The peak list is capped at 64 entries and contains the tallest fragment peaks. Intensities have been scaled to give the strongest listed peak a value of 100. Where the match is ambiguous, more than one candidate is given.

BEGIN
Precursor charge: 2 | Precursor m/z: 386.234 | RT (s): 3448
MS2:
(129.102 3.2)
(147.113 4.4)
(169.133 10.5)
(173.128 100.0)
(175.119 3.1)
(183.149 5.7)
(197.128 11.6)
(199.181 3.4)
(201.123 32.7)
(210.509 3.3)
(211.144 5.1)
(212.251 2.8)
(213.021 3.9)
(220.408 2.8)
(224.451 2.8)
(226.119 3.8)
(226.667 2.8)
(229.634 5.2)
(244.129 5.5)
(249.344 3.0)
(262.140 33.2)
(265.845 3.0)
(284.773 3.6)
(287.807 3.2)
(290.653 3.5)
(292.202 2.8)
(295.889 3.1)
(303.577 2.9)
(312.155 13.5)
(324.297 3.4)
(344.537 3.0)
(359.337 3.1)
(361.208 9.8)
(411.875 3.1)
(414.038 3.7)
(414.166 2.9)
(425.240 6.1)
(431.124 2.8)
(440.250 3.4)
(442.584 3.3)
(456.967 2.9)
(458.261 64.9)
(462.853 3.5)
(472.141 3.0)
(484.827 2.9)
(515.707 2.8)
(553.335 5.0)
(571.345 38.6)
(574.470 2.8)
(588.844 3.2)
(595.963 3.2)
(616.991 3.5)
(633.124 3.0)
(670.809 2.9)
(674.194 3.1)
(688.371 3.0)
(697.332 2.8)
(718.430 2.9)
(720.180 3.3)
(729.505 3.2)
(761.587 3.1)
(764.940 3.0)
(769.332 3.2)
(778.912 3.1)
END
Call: SLLPVDK
Match confidence: 99%
Alternative assignments: n/a
Modifications: none | Molecular formula: C35H62N8O11 | Calculated monoisotopic mass: 770.4538 Da | Explained intensity: 71% | From protein: Clathrin heavy chain (CHLRE_02g101400v5, A0A2K3E2B8) | Organism: Chlamydomonas reinhardtii | Order not fixed by the main ion series: S1-L2
Peak labels: {"y1-H2O": 129.102, "y1": 147.113, "int(PV-CO)": 169.133, "a2": 173.128, "int(LP-CO)": 183.149, "int(PV)": 197.128, "b2": 201.123, "int(LP)": 211.144, "y4 2+": 229.634, "y2-H2O": 244.129, "y2": 262.140, "int(PVD)": 312.155, "y3": 361.208, "int(LPVD)": 425.240, "y4-H2O": 440.250, "y4": 458.261, "y5-H2O": 553.335, "y5": 571.345}

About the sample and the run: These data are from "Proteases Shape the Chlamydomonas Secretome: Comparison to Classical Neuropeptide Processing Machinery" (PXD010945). The sample was sourced from Chlamydomonas reinhardtii. Conditions of this sample: material: soluble secretome of mating gametes; extract: SDS-PAGE gel slice, tryptic digest. Proteins were digested with trypsin. Acquisition was done on Orbitrap Fusion.